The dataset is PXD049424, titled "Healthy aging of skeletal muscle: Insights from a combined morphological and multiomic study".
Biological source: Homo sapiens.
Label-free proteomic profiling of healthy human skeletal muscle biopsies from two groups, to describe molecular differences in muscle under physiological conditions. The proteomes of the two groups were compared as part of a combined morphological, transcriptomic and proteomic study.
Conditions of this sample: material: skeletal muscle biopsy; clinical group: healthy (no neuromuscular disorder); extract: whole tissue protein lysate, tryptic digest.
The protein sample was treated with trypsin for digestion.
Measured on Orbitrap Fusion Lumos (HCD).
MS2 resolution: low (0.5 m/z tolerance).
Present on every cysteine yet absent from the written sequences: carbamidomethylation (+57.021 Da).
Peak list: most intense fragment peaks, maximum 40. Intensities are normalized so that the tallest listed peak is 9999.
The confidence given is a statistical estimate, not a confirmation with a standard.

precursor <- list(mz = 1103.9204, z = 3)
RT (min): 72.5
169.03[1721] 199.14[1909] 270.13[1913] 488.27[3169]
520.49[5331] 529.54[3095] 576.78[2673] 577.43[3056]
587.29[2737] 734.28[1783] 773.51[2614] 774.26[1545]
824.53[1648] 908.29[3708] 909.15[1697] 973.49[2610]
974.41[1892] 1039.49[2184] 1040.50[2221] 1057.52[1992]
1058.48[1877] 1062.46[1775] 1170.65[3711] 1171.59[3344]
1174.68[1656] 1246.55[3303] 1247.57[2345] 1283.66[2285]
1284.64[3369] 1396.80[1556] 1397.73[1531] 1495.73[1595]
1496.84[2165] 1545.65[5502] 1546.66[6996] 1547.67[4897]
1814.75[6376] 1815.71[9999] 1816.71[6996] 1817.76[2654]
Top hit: VVIKEDGTQSLIIVPATPSDSGEWTVVAQNR, probability 90%
Modified residues: none
Molecular formula: C145H237N39O49
Calculated mass: 3308.7252 Da
Share of listed intensity explained: 48%
Cleavages seen: 10 of 30
From protein: Titin (TTN, Q8WZ42)
Order not fixed by the main ion series: I3-S10, P15-T17, P18-D20, S21-E23, W24-V26, A28-R31
Assignments: 488.27 y4 | 587.29 y5 | 973.49 y8 | 1246.55 y11 | 1545.65 y14 | 773.51 y14++ | 1814.75 y17 | 908.29 y17++ | 199.14 b2 | 1057.52 b10 | 529.54 b10++ | 1283.66 b12 | 1396.80 b13 | 1495.73 b14 | 1039.49 b10-H2O | 1040.50 b10-NH3 | 576.78 b11-H2O++ | 1170.65 y22++ or b11 | 974.41 y8 iso1 | 1247.57 y11 iso1 | 1397.73 b13 iso1